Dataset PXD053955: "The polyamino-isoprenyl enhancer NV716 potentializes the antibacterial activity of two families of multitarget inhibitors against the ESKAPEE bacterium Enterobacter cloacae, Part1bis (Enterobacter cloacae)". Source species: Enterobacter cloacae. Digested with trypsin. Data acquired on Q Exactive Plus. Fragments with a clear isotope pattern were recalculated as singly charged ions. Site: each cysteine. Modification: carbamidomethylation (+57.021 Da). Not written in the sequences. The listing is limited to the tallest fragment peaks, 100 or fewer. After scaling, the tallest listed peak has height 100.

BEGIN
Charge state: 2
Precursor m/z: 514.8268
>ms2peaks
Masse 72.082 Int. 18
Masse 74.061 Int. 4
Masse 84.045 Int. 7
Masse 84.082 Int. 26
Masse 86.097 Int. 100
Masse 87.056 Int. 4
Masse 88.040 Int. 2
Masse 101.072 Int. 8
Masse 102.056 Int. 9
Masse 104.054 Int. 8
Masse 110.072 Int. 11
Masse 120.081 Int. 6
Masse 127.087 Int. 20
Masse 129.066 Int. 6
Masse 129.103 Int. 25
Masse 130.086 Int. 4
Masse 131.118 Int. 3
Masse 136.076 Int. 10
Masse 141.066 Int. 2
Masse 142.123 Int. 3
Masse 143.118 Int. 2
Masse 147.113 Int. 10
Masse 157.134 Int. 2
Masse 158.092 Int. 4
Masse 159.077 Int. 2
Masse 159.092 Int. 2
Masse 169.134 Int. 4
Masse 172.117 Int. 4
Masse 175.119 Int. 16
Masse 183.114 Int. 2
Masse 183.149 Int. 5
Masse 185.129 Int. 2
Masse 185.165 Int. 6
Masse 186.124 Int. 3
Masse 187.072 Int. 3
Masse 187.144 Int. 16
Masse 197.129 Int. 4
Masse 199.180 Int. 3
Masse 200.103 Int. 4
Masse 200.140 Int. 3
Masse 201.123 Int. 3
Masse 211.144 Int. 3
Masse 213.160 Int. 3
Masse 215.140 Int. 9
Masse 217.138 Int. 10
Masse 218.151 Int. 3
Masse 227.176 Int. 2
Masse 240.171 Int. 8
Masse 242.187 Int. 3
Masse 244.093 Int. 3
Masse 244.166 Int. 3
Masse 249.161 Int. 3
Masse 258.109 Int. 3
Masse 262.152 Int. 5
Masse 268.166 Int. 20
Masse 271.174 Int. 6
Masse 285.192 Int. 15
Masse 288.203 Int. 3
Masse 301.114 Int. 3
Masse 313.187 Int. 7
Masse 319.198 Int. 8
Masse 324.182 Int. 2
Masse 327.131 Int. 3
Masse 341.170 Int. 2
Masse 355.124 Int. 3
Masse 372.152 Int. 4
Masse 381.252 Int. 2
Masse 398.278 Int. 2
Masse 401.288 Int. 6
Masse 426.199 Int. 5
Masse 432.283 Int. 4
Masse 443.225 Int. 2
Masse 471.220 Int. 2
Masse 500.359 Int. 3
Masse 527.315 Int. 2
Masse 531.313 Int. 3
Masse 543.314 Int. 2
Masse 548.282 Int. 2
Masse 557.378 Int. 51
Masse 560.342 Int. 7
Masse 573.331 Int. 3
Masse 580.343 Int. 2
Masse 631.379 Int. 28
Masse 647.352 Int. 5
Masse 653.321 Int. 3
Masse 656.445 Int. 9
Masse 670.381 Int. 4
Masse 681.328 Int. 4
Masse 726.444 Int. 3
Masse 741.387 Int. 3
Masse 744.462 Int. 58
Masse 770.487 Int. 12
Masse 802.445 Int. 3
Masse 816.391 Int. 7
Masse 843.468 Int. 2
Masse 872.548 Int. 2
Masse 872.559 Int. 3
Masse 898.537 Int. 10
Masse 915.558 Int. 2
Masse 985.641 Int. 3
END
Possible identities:
* LK[+43.0058]LAQLTAK (90%)
Mods: carbamylation on K2; Formula: C46H85N13O13; Precursor mass error: +0.1 ppm; Matched intensity: 47%; Backbone bonds with an ion: 8 of 8; Organism: Enterobacter cloacae; Neutral mass: 1027.639 Da; Residues the ladder does not order: none
Peak annotations:
ion	m/z
y1	147.113
y2	218.151
y3	319.198
y4	432.283
y5	560.342
y6	631.379
y7	744.462
y8	915.558
b2	285.192
b3	398.278
y1-H2O	129.103
y1-NH3	130.086
y2-H2O	200.140
y2-NH3	201.123
y5-NH3	543.314
y8-NH3	898.537
b2-NH3	268.166
b3-NH3	381.252
b5-NH3	580.343
int LAQ	313.187
imm T	74.061
imm Q-NH3	84.045
imm K-NH3	84.082
imm L/I	86.097
imm Q	101.072